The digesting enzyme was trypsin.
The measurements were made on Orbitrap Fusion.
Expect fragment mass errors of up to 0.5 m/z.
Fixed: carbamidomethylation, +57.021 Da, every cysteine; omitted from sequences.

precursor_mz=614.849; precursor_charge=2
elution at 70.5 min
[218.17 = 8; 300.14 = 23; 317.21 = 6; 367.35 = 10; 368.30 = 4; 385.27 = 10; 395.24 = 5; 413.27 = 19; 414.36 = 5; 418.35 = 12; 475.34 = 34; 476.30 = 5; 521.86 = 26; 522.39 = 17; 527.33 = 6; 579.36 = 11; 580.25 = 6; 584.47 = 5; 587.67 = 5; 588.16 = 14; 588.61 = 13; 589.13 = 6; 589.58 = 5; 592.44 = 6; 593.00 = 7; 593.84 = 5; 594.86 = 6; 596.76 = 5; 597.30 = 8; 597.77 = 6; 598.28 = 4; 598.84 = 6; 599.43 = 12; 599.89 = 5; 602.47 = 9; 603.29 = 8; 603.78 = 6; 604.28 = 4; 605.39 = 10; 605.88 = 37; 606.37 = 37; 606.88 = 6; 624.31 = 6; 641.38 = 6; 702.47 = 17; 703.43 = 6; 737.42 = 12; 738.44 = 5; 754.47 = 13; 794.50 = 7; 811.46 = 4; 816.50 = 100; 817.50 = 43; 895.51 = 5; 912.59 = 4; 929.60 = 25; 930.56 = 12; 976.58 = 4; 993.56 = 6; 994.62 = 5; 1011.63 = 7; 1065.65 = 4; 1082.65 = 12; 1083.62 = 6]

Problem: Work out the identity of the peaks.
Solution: 218.17 [y_2], 317.21 [y_3], 418.35 [y_4], 475.34 [y_5], 588.61 [y_6], 702.47 [y_7], 816.50 [y_8], 929.60 [y_9], 521.86 [y_10^2+], 579.36 [y_11^2+], 300.14 [b_3], 413.27 [b_4], 527.33 [b_5], 641.38 [b_6], 754.47 [b_7], 811.46 [b_8], 1011.63 [b_10], 1082.65 [b_11], 395.24 [b_4-18], 624.31 [b_6-17], 737.42 [b_7-17], 794.50 [b_8-17], 895.51 [b_9-17], 993.56 [b_10-18], 1065.65 [b_11-17], 385.27 [a_4], 605.88 [p-18^2+], 414.36 [b_4 M+1], 476.30 [y_5 M+1], 703.43 [y_7 M+1], 738.44 [b_7-17 M+1], 817.50 [y_8 M+1], 930.56 [y_9 M+1], 1083.62 [b_11 M+1]

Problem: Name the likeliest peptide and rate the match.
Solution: ADLINNLGTVAK (0.99)

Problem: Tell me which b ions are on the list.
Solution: b3, b4, b5, b6, b7, b8, b10 and b11.

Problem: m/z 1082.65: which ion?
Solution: That peak, m/z 1082.65, is b_11: the first 11 residues (ADLINNLGTVA), charge 1+.

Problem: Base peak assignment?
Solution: The ion at m/z 816.50 is y_8, corresponding to the last 8 residues (NNLGTVAK), charge 1+.